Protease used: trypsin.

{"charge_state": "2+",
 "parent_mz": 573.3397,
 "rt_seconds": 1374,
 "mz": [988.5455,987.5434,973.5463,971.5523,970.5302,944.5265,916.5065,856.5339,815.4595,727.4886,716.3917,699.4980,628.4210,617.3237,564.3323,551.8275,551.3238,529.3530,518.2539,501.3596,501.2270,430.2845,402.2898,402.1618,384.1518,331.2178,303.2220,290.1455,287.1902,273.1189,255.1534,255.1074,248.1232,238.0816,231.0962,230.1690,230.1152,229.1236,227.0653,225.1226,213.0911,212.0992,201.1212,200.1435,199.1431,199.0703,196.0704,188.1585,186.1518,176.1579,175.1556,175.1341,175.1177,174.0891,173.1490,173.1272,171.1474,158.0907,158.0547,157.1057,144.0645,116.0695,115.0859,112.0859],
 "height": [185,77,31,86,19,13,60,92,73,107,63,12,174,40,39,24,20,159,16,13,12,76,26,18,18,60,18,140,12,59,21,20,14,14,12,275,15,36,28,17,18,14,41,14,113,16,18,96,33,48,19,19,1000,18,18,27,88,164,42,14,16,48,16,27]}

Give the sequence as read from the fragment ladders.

With m/z 573.3397 and charge 2+, the precursor has a neutral mass of 1144.665 Da.

y series, read from the C-terminus, beginning at water plus a proton (19.018):
y1 175.1177: +156.0999 = R
y2 290.1455: +115.0278 = D
y4 518.2539: +228.1084 = a gap that may be D + L/I, or E + V, or M + P (this step gives no order)
y5 617.3237: +99.0698 = V
y6 716.3917: +99.0680 = V
y7 815.4595: +99.0678 = V
The last y ion falls 330.21 short of MH+, which corresponds to T with the terminal +229.16

b series, reading in from the N-terminus, initial value a proton (1.007):
b1 331.2178: +330.2105 = T with the terminal +229.16
b2 430.2845: +99.0667 = V
b3 529.3530: +99.0685 = V
b4 628.4210: +99.0680 = V
b5 727.4886: +99.0676 = V
b6 856.5339: +129.0453 = E
b7 971.5523: +115.0184 = D
What is left from the last b ion to MH+ less water: 156.11 = R

The match is the peptide [TMT6plex]-TVVVVEDR. Its calculated mass is 1144.665 Da.

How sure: 99%
Ions assigned: y1+ (175.1177) | y2+ (290.1455) | y4+ (518.2539) | y5+ (617.3237) | y6+ (716.3917) | y7+ (815.4595) | b1+ (331.2178) | b2+ (430.2845) | b3+ (529.3530) | b4+ (628.4210) | b5+ (727.4886) | b6+ (856.5339) | b7+ (971.5523) | y1-NH3+ (158.0907) | y2-NH3+ (273.1189) | y3-NH3+ (402.1618) | y4-NH3+ (501.2270) | a1+ (303.2220) | a2+ (402.2898) | a3+ (501.3596) | a5+ (699.4980) | parent-H2O++ (564.3323) | internal VV-CO (171.1474) | internal VV (199.1431) | imm R-NH3 (112.0859) | tag ion (230.1690)